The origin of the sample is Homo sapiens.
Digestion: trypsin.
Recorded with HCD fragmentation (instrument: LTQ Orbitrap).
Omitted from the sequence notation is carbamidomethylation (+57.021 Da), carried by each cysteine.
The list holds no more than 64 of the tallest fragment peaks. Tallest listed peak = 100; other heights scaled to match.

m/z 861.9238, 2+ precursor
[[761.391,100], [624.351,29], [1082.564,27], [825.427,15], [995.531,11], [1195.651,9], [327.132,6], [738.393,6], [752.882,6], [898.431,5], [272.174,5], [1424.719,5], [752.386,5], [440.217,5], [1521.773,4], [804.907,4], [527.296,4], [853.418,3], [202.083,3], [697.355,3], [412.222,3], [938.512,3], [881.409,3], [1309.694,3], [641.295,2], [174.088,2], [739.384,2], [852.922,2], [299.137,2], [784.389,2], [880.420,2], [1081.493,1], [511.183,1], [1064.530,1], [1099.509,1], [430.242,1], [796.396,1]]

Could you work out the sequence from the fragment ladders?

The 2+ precursor ion, m/z 861.9238, has neutral mass 1721.833 Da.

With water plus a proton (19.018) as the starting point, the y ladder from the C-terminus reads:
y2 272.174: +253.156 = a gap (could be P + R, in either order)
y4 430.242: +158.068 = a gap (could be A + S, or G + T, in either order)
y5 527.296: +97.054 = P
y6 624.351: +97.055 = P
y7 738.393: +114.042 = N
y8 825.427: +87.034 = S
y9 938.512: +113.085 = L/I
y10 995.531: +57.019 = G
y11 1082.564: +87.033 = S
y12 1195.651: +113.087 = L/I
y13 1309.694: +114.043 = N
y14 1424.719: +115.025 = possibly D
y15 1521.773: +97.054 = P
Taking the last y ion from MH+ leaves 201.07 = a gap (could be N + S, in either order)

b series, read from the N-terminus, starting from a proton (1.007):
b2 202.083: +201.076 = a gap (could be N + S, in either order)
b3 299.137: +97.054 = P
b 641.295: +342.158 = an unassigned stretch
b 898.431: +257.136 = a gap (could be A + W, or E + K, or R + T, in either order)
b 1099.509: +201.078 = a gap (could be N + S, in either order)

The steps fix [201.076]P[115.025]NLSGLSNPP[158.068][253.156], where a mass stands for residues that they leave open. L is written for L/I.

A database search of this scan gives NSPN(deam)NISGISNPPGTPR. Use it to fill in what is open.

NS weighs 201.075, for the gap of 201.076.
N(deam) weighs 115.027, for the gap of 115.025.
GT weighs 158.069, for the gap of 158.068.
PR weighs 253.154, for the gap of 253.156.
Calculated mass 1721.833 Da; observed 1721.833 Da.

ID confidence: probable, 95%
Ion assignments:
272.174 y2
430.242 y4
527.296 y5
624.351 y6
738.393 y7
825.427 y8
938.512 y9
995.531 y10
1082.564 y11
1195.651 y12
1309.694 y13
1424.719 y14
1521.773 y15
761.391 y15^2
804.907 y16^2
202.083 b2
299.137 b3
641.295 b6
898.431 b9
1099.509 b11
752.386 y15-18^2
752.882 y15-17^2
796.396 y16-17^2
511.183 b5-17
880.420 b9-18
881.409 b9-17
1081.493 b11-18
174.088 a2
852.922 precursor-18^2
853.418 precursor-17^2
327.132 int. PN(deam)N
412.222 int. ISNP
440.217 int. PN(deam)NI